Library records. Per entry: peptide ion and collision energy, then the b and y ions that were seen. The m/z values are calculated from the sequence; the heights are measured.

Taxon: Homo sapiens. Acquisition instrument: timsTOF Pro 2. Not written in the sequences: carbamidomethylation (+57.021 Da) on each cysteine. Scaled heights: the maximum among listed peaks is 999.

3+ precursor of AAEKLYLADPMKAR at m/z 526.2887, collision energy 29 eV
246.156 169 y2
272.124 169 b3
301.676 406 y5++
374.251 275 y3
488.261 293 b9++
505.292 737 y4
513.303 300 b5
532.781 156 y9++
589.324 69 y10++
602.344 999 y5
653.371 506 y11++
676.366 418 b6
717.371 62 y6
788.408 300 y7
789.451 81 b7
860.488 462 b8
901.492 75 y8
1064.556 350 y9

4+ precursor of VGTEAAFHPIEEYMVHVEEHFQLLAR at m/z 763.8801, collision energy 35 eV
458.225 114 b5
472.324 104 y4
507.280 780 y8++
600.383 114 y5
621.336 489 y10++
641.309 468 b12++
689.865 999 y11++
739.399 541 y12++
747.451 448 y6
804.919 583 y13++
906.425 312 b16++
950.972 281 y15++
1023.526 114 b10
1072.036 416 y17++
1120.562 697 y18++
1142.595 114 y9
1152.568 520 b11
1189.092 270 y19++
1262.626 104 y20++

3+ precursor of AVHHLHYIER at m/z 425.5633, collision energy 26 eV
415.730 241 y6++
417.246 999 y3
484.259 580 y7++
580.309 464 y4
717.368 464 y5
830.452 321 y6

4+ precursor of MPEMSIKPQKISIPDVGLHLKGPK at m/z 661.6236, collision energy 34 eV
229.101 157 b2
301.187 371 y3
358.143 300 b3
396.758 385 y7++
425.269 999 y8++
429.282 185 y4
474.803 371 y9++
542.366 657 y5
580.843 799 y11++
637.385 371 y12++
679.425 842 y6
737.443 328 y14++
792.509 143 y7
817.395 385 b7
849.531 157 y8
948.599 357 y9
978.094 357 y18++
1160.679 385 y11

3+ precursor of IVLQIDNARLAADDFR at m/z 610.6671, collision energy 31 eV
213.160 617 b2
322.187 826 y2
404.203 271 y7++
437.214 604 y3
517.773 777 y9++
574.794 382 y10++
632.307 999 y11++
688.849 987 y12++
694.315 148 y6
752.879 839 y13++
754.907 740 b14++
807.400 123 y7
809.421 641 y14++
858.955 123 y15++

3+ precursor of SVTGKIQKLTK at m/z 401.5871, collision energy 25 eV
361.245 146 y3
429.792 305 y7++
458.303 426 y8++
473.272 146 b5
489.340 244 y4
508.827 536 y9++
617.398 999 y5
730.482 292 y6
858.577 317 y7

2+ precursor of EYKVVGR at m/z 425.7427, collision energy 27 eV
232.140 95 y2
331.209 244 y3
430.277 999 y4
520.277 146 b4
558.372 345 y5